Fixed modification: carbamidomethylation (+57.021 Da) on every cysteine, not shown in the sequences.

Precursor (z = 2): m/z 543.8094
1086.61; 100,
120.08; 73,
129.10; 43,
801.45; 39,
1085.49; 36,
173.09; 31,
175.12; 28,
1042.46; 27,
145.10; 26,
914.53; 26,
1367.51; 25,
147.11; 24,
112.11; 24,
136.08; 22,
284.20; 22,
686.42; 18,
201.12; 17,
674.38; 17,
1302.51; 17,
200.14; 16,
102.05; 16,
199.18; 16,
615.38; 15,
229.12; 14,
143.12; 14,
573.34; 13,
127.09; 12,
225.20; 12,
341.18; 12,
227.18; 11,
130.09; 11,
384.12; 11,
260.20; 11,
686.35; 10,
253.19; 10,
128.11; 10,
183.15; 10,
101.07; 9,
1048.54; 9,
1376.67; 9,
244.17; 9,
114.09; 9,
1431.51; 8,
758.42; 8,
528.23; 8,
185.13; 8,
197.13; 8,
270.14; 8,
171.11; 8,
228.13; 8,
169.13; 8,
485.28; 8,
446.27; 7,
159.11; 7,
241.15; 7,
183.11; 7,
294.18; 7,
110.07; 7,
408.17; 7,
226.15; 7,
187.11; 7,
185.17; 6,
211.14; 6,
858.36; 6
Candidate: TALDLAQNLK [99%]
Molecular formula: C47H83N13O16
Mass error: -3.5 ppm
Bonds covered: 6 of 9
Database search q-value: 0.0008
Precursor neutral mass: 1085.604 Da
Peak labels:
1086.61; 100 none,
120.08; 73 none,
129.10; 43 y1-H2O+,
801.45; 39 y7+,
1085.49; 36 none,
173.09; 31 b2+,
175.12; 28 none,
1042.46; 27 none,
145.10; 26 a2+,
914.53; 26 y8+,
1367.51; 25 none,
147.11; 24 y1+,
112.11; 24 none,
136.08; 22 none,
284.20; 22 none,
686.42; 18 y6+,
201.12; 17 none,
674.38; 17 none,
1302.51; 17 none,
200.14; 16 none,
102.05; 16 none,
199.18; 16 none,
615.38; 15 none,
229.12; 14 none,
143.12; 14 none,
573.34; 13 y5+,
127.09; 12 none,
225.20; 12 none,
341.18; 12 none,
227.18; 11 none,
130.09; 11 y1-NH3+,
384.12; 11 none,
260.20; 11 y2+,
686.35; 10 none,
253.19; 10 none,
128.11; 10 none,
183.15; 10 none,
101.07; 9 imm(Q),
1048.54; 9 none,
1376.67; 9 none,
244.17; 9 none,
114.09; 9 none,
1431.51; 8 none,
758.42; 8 none,
528.23; 8 none,
185.13; 8 none,
197.13; 8 none,
270.14; 8 none,
171.11; 8 none,
228.13; 8 none,
169.13; 8 none,
485.28; 8 none,
446.27; 7 none,
159.11; 7 none,
241.15; 7 none,
183.11; 7 none,
294.18; 7 none,
110.07; 7 none,
408.17; 7 none,
226.15; 7 none,
187.11; 7 none,
185.17; 6 none,
211.14; 6 none,
858.36; 6 none

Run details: The sample originates from Nicotiana benthamiana. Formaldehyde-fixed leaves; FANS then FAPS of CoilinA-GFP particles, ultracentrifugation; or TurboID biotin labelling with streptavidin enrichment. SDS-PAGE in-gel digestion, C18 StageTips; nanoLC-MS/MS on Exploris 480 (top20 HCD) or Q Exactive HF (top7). Conditions of this sample: material: leaf nuclear fractions and isolated Cajal bodies; extract: fluorescence-activated sorted nuclei and particles, crosslink reversed; method: label-free, Orbitrap Exploris 480, top20 HCD; pooled peak list. For digestion, trypsin was used. Fragment m/z values are singly charged equivalents where a charge could be assigned, and as recorded otherwise.